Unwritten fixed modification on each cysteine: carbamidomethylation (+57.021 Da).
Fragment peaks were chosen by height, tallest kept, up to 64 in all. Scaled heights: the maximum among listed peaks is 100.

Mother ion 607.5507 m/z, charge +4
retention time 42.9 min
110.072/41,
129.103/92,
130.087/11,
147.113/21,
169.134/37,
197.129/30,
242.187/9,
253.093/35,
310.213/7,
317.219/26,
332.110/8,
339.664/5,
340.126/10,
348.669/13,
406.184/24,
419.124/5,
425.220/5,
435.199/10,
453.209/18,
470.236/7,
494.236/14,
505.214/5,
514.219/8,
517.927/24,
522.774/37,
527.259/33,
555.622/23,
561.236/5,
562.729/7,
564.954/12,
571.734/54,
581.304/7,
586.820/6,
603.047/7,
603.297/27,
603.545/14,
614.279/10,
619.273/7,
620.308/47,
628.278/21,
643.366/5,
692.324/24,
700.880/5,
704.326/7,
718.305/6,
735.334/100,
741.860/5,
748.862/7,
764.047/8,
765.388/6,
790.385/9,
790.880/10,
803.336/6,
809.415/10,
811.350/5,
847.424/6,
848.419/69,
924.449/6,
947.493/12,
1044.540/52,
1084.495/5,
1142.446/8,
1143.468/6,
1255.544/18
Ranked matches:
* HDSIKDDSEDLKPVIDGMDGIK [99%]
Explained intensity: 87%; Backbone bonds with an ion: 18 of 21; Organism: Homo sapiens; Measured neutral mass: 2426.174 Da; Stretches of unproven order: S8-E9, G17-D19
Fragment assignments:
110.072: imm(H)
129.103: y1-18
130.087: y1-17
147.113: y1
169.134: int(PV-28)
197.129: int(PV)
242.187: y2-18
253.093: b2
310.213: int(PVI)
317.219: y3
332.110: int(DSE)
339.664: b6-18^2+
340.126: b3
348.669: b6^2+
406.184: b7^2+
419.124: int(DGMD)
435.199: b4-18
453.209: b4
494.236: b13^3+
505.214: b9-18^2+
514.219: b9^2+
522.774: y10^2+
527.259: b14^3+
562.729: b10-18^2+
564.954: b15^3+
571.734: b10^2+
581.304: b5
586.820: y11^2+
603.047: parent-18^4+
603.297: b16^3+
619.273: b11-18^2+
620.308: y6
628.278: b11^2+
643.366: y12^2+
692.324: b12^2+
700.880: y13^2+
704.326: b19^3+
718.305: y7-17
735.334: y7
764.047: y21^3+
790.385: b14^2+
790.880: b14^2+ M+1
848.419: y8
947.493: y9
1044.540: y10
1084.495: b20^2+
1255.544: b11

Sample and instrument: Source species: Homo sapiens. Enzyme: trypsin. The method of fragmentation was HCD.